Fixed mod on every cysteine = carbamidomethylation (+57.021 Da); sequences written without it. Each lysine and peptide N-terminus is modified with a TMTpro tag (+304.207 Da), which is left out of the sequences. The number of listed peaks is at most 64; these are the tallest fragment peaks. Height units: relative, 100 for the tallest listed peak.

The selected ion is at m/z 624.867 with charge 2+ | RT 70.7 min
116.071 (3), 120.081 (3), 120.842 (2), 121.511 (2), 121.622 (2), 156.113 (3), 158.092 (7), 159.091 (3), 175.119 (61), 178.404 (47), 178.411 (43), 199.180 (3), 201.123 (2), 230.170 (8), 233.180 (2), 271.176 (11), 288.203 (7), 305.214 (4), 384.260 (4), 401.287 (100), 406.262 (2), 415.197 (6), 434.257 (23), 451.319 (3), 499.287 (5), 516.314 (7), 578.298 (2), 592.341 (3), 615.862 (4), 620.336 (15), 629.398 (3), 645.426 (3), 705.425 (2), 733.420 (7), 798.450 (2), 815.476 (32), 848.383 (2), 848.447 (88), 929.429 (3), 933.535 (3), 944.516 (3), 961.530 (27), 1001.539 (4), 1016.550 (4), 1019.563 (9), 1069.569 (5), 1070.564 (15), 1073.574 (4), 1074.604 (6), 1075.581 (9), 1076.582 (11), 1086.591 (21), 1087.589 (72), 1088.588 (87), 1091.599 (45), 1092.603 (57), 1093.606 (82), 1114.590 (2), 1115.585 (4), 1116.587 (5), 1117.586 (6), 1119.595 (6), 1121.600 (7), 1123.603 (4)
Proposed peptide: EWLDLLR
Confidence: 0.99
Modified residues: only the fixed ones; Theoretical neutral mass: 1247.7199 Da; Share of listed intensity explained: 42%; Cleavages seen: 6 of 6; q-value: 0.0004; Precursor neutral mass: 1247.719 Da
Interpreted peaks:
116.071 3 n/a
120.081 3 n/a
120.842 2 n/a
121.511 2 n/a
121.622 2 n/a
156.113 3 n/a
158.092 7 y1-NH3
159.091 3 imm W
175.119 61 y1
178.404 47 n/a
178.411 43 n/a
199.180 3 n/a
201.123 2 n/a
230.170 8 n/a
233.180 2 n/a
271.176 11 y2-NH3
288.203 7 y2
305.214 4 tag ion
384.260 4 y3-NH3
401.287 100 y3
406.262 2 a1
415.197 6 internal WLD
434.257 23 b1
451.319 3 n/a
499.287 5 y4-NH3
516.314 7 y4
578.298 2 n/a
592.341 3 a2
615.862 4 parent-H2O++
620.336 15 b2
629.398 3 y5
645.426 3 n/a
705.425 2 a3
733.420 7 b3
798.450 2 y6-NH3
815.476 32 y6
848.383 2 n/a
848.447 88 b4
929.429 3 n/a
933.535 3 a5
944.516 3 n/a
961.530 27 b5
1001.539 4 n/a
1016.550 4 n/a
1019.563 9 n/a
1069.569 5 n/a
1070.564 15 n/a
1073.574 4 n/a
1074.604 6 n/a
1075.581 9 n/a
1076.582 11 n/a
1086.591 21 n/a
1087.589 72 n/a
1088.588 87 n/a
1091.599 45 n/a
1092.603 57 n/a
1093.606 82 n/a
1114.590 2 n/a
1115.585 4 n/a
1116.587 5 n/a
1117.586 6 n/a
1119.595 6 n/a
1121.600 7 n/a
1123.603 4 n/a

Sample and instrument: The origin of the sample is Homo sapiens. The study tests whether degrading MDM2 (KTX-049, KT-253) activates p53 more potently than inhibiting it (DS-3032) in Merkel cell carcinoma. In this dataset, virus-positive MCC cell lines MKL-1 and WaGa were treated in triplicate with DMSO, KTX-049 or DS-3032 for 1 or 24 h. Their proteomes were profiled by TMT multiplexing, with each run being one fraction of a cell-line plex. The digesting enzyme was trypsin. The peptide ions were fragmented by HCD; the mass spectrometer was Orbitrap Fusion Lumos.